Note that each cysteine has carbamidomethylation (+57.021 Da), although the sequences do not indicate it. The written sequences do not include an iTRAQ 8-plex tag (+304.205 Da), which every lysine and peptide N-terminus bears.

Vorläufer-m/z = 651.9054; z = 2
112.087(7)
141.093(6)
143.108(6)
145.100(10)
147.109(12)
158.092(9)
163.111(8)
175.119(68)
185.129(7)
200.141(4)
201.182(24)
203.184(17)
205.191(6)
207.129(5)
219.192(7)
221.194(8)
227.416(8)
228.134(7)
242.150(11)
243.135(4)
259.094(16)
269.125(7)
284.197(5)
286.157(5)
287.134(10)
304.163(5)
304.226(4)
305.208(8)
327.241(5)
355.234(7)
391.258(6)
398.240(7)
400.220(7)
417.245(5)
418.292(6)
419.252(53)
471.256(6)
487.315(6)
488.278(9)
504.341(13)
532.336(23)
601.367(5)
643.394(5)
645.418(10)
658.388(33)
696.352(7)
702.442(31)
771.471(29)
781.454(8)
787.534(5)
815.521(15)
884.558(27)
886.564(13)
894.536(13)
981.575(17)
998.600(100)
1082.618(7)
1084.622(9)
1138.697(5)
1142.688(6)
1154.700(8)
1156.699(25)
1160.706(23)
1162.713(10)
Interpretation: NLLGLALER (prob. 99%)
Calculated mass: 1301.7974 Da | Precursor error: -0.9 ppm | Share of listed intensity explained: 50% | Bond coverage: 8 of 8 | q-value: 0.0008 | Protein match: Ribonuclease P protein subunit p25-like protein (RPP25L, A0A452DS82) | Protein positions: 38-46 | Neutral mass: 1301.796 Da | Order not fixed by the main ion series: none
Marked peaks:
112.087(7) [imm. R-NH3]
141.093(6) [?]
143.108(6) [?]
145.100(10) [?]
147.109(12) [?]
158.092(9) [y1-NH3]
163.111(8) [?]
175.119(68) [y1]
185.129(7) [internal LA]
200.141(4) [?]
201.182(24) [?]
203.184(17) [?]
205.191(6) [?]
207.129(5) [?]
219.192(7) [?]
221.194(8) [?]
227.416(8) [?]
228.134(7) [?]
242.150(11) [internal GLA]
243.135(4) [internal LE]
259.094(16) [?]
269.125(7) [?]
284.197(5) [internal LLG]
286.157(5) [y2-H2O]
287.134(10) [y2-NH3]
304.163(5) [y2]
304.226(4) [?]
305.208(8) [?]
327.241(5) [?]
355.234(7) [internal LGLA]
391.258(6) [a1]
398.240(7) [?]
400.220(7) [y3-NH3]
417.245(5) [y3]
418.292(6) [?]
419.252(53) [b1]
471.256(6) [y4-NH3]
487.315(6) [?]
488.278(9) [y4]
504.341(13) [a2]
532.336(23) [b2]
601.367(5) [y5]
643.394(5) [parent-NH3^2]
645.418(10) [b3]
658.388(33) [y6]
696.352(7) [?]
702.442(31) [b4]
771.471(29) [y7]
781.454(8) [?]
787.534(5) [a5]
815.521(15) [b5]
884.558(27) [y8]
886.564(13) [b6]
894.536(13) [?]
981.575(17) [?]
998.600(100) [?]
1082.618(7) [?]
1084.622(9) [?]
1138.697(5) [?]
1142.688(6) [?]
1154.700(8) [?]
1156.699(25) [?]
1160.706(23) [?]
1162.713(10) [?]

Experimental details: The sample analysed here came from Capra hircus. Recorded for this sample: strain: Anhui white goat; material: ovary; itraq mix: prepubertal and pubertal ovaries. Digestion: trypsin. Instrument used: Q Exactive HF.